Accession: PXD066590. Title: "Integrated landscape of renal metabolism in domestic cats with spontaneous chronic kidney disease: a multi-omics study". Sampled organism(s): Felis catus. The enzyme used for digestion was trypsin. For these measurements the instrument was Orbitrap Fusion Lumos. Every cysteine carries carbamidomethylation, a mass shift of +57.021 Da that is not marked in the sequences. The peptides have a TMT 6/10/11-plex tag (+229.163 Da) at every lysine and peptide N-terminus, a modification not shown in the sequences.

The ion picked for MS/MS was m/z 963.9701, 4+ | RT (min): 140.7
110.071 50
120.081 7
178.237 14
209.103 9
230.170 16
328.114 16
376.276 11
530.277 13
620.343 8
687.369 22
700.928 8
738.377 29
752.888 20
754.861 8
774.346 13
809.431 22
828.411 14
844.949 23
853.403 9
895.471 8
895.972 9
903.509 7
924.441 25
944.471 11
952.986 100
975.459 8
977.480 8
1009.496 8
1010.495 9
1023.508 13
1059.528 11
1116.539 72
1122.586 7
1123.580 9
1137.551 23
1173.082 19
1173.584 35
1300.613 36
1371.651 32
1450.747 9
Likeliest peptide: NADEDELKMIATDPDDIHAYNVADFESLSR
Assignment confidence: secure, 99%
Formula: C160[13C]8H260N40[15N]2O59S
Theoretical neutral mass: 3851.8566 Da
Bond coverage: 17 of 29
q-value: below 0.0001
Organism: Felis catus
Peak assignments: {"110.071": "imm(H)", "120.081": "imm(F)", "209.103": "int. HA", "230.170": "intact tag", "328.114": "int. DPD", "530.277": "b3", "687.369": "b8^2", "738.377": "y6", "752.888": "b9^2", "754.861": "y13^2", "774.346": "b5", "809.431": "b10^2", "844.949": "b11^2", "853.403": "y7", "895.471": "b12^2", "895.972": "b12^2 M+1", "924.441": "y8", "944.471": "b13-17^2", "952.986": "b13^2", "1023.508": "y9", "1116.539": "b16^2", "1137.551": "y10", "1173.082": "b17^2", "1173.584": "b17^2 M+1", "1300.613": "y11", "1371.651": "y12"}